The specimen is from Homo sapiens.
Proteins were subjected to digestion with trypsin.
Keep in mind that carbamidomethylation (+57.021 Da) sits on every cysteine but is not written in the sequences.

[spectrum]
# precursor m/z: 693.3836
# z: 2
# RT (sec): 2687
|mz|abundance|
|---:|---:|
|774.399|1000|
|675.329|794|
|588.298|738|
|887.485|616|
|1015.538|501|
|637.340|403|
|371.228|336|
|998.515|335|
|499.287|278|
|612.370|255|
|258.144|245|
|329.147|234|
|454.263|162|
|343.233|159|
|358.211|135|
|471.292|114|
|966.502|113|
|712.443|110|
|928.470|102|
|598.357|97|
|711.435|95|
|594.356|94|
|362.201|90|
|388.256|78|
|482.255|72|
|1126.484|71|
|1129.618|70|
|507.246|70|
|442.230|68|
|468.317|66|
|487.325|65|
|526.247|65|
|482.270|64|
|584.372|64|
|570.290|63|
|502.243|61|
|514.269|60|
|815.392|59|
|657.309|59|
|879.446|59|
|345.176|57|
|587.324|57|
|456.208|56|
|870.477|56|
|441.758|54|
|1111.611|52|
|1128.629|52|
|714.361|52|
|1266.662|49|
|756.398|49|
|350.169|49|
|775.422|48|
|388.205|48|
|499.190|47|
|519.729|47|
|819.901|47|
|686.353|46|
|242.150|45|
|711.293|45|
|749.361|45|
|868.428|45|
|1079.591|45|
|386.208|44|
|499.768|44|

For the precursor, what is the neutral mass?
It comes to 1384.753 Da, via (m/z − 1.00728) × 2.

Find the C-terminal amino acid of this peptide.
Residue: lysine (K).

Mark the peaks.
{"362.201": "y3 +NTK", "588.298": "y5 +PE", "675.329": "y6 +S", "774.399": "y7 +V", "887.485": "y8 +I", "1015.538": "y9 +Q", "1128.629": "y10 +I", "258.144": "b3 +SGL", "371.228": "b4 +I", "499.287": "b5 +Q", "612.370": "b6 +I", "711.435": "b7 +V", "345.176": "y3-NH3", "570.290": "y5-H2O", "998.515": "y9-NH3", "482.255": "b5-NH3", "594.356": "b6-H2O", "343.233": "a4", "471.292": "a5", "584.372": "a6", "242.150": "internal IQ", "468.317": "internal LIQI"}

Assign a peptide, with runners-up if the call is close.
- SGLIQIVSPENTK (0.99)

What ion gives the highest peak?
The peak at m/z 774.399 is assigned to y7, which represents the last 7 residues (VSPENTK), charge 1+.

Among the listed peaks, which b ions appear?
b3, b4, b5, b6 and b7.